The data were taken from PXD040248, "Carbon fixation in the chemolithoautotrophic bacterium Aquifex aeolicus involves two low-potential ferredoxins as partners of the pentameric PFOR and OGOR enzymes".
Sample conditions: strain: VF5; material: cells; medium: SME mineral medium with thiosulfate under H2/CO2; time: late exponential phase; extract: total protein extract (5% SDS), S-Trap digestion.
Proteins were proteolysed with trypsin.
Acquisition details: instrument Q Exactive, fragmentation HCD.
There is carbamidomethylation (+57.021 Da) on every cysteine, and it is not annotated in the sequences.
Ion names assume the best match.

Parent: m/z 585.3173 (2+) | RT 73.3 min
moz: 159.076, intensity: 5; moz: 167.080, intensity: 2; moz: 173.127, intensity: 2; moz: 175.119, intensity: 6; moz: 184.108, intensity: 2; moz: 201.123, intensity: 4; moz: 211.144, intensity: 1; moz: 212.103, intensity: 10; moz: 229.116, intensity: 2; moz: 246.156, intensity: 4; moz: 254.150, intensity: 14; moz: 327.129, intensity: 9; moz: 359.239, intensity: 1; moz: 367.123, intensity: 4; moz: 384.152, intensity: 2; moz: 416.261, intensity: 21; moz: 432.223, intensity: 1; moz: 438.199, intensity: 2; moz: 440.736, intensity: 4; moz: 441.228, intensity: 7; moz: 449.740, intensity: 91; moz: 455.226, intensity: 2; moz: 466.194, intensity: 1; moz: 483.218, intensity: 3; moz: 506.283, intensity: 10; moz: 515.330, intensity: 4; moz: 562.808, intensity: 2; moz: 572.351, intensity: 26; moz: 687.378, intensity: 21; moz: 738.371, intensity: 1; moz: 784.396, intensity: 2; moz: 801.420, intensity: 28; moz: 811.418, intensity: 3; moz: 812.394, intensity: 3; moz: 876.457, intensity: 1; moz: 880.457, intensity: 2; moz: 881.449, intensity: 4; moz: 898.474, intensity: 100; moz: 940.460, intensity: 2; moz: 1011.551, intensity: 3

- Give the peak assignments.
  175.119 y1 +R, 246.156 y2 +A, 359.239 y3 +L, 416.261 y4 +G, 515.330 y5 +V, 572.351 y6 +G, 687.378 y7 +D, 801.420 y8 +N, 898.474 y9 +P, 449.740 y9²⁺, 1011.551 y10 +L, 506.283 y10²⁺, 159.076 b2 +AS, 784.396 y8-NH3, 880.457 y9-H2O, 881.449 y9-NH3, 440.736 y9-H2O²⁺, 441.228 y9-NH3²⁺, 254.150 b3-H2O, 173.127 internal-SL-CO, 184.108 internal-PN-CO, 201.123 internal-SL, 211.144 internal-LP, 212.103 internal-PN, 327.129 internal-PND, 384.152 internal-PNDG, 483.218 internal-PNDGV

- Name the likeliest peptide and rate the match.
  1. ASLPNDGVGLAR: 99%

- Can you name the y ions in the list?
  y1, y2, y3, y4, y5, y6, y7, y8, y9 and y10.

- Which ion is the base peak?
  The peak at m/z 898.474 is y9: the last 9 residues (PNDGVGLAR), charge 1+.

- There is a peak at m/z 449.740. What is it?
  m/z 449.740 is y9²⁺: the last 9 residues (PNDGVGLAR), charge 2+.